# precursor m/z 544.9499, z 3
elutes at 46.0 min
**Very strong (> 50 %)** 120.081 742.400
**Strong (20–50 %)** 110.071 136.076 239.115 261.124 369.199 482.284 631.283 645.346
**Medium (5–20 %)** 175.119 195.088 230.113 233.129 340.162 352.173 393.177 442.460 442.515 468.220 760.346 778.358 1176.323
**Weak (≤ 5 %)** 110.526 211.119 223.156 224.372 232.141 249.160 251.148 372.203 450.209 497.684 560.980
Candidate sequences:
1. THTQYFIPYIHGR (prob. 0.99)
Mass error: +4.3 ppm
Intensity explained: 94%
Precursor neutral mass: 1631.828 Da
Order not fixed by the main ion series: T1-H2
Assignments: imm. H = 110.071 | imm. F = 120.081 | imm. Y = 136.076 | y(1) = 175.119 | internal-HG = 195.088 | a(2) = 211.119 | internal-IH-CO = 223.156 | internal-TQ = 230.113 | y(2) = 232.141 | internal-PY-CO = 233.129 | b(2) = 239.115 | internal-IH = 251.148 | internal-PY = 261.124 | b(3) = 340.162 | y(3)-NH3 = 352.173 | y(3) = 369.199 | internal-TQY = 393.177 | b(4)-H2O = 450.209 | b(4) = 468.220 | y(4) = 482.284 | b(5) = 631.283 | y(5) = 645.346 | y(6) = 742.400 | b(6)-H2O = 760.346 | b(6) = 778.358

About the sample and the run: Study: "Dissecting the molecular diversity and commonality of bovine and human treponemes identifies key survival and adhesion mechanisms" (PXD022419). Sample conditions: material: cell pellet. Protease: trypsin. Mass spectrometer used: Q Exactive.